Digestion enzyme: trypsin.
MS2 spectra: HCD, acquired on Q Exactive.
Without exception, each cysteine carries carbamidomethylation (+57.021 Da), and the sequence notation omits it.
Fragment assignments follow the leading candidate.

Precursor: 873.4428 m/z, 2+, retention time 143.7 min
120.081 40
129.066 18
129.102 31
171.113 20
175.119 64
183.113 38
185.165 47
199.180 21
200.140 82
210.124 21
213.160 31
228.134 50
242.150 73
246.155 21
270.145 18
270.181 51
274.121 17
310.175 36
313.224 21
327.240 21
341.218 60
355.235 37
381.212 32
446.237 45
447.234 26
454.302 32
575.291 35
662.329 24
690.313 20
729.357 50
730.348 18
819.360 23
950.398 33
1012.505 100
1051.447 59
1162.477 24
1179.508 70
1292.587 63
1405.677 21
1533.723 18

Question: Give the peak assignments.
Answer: 175.119 (y1 +R); 447.234 (y4 +GSQ); 575.291 (y5 +Q); 690.313 (y6 +D); 819.360 (y7 +E); 950.398 (y8 +M); 1051.447 (y9 +T); 1179.508 (y10 +Q); 1292.587 (y11 +L); 1405.677 (y12 +L); 1533.723 (y14 +GA); 213.160 (b2 +VI); 270.181 (b3 +G); 341.218 (b4 +A); 454.302 (b5 +L); 1162.477 (y10-17); 730.348 (y13-17^2+); 185.165 (a2); 313.224 (a4); 129.066 (int. GA); 171.113 (int. IG); 242.150 (int. LQ); 355.235 (int. LLQ)

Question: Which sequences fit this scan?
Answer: {"VIGALLQTMEDQGSQR": 0.99}